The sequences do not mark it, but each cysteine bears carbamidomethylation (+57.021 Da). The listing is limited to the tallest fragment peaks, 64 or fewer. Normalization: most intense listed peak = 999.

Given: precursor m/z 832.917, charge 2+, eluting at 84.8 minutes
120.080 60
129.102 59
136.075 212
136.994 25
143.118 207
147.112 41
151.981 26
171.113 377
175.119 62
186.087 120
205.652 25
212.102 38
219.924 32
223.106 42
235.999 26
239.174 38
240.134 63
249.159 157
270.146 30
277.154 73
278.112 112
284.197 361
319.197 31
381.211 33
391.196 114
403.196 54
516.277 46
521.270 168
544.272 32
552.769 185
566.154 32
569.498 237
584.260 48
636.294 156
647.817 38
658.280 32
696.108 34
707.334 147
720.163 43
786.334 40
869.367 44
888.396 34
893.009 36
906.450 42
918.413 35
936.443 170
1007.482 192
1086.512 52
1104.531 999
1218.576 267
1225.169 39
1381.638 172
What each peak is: 129.102 is y1-H2O | 136.075 is imm. Y | 143.118 is a2 | 147.112 is y1 | 171.113 is b2 | 212.102 is internal NP | 249.159 is internal IY-CO | 270.146 is internal PAT | 277.154 is internal IY | 278.112 is internal YN | 284.197 is b3 | 319.197 is y3 | 391.196 is internal IYN | 521.270 is y4 | 544.272 is b5-NH3 | 552.769 is y10^2+ | 636.294 is y5 | 707.334 is y6 | 936.443 is y8 | 1007.482 is y9 | 1086.512 is y10-H2O | 1104.531 is y10 | 1218.576 is y11 | 1381.638 is y12
Candidate: AVIYNPATQADW[Oxidation]TAK
ID confidence: 90%
Monoisotopic mass: 1663.8206 Da; Intensity explained: 76%; Cleavages seen: 11 of 14; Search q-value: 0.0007; From protein: Myosin-10 (Myh10, Q61879); Position in protein: 19-33; Species: Mus musculus; Stretches of unproven order: A1-V2, T8-Q9, T13-A14

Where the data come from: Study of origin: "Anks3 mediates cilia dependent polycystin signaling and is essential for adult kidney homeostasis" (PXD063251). Organism of origin: Mus musculus. Sample details: strain: Pkd1 flox/flox; Pax8rtTA; TetOCre; material: primary kidney cell culture; extract: anti-Anks3 immunoprecipitate, 75 kDa gel band. Digestion was done with trypsin. The measurements were made on Q Exactive Plus.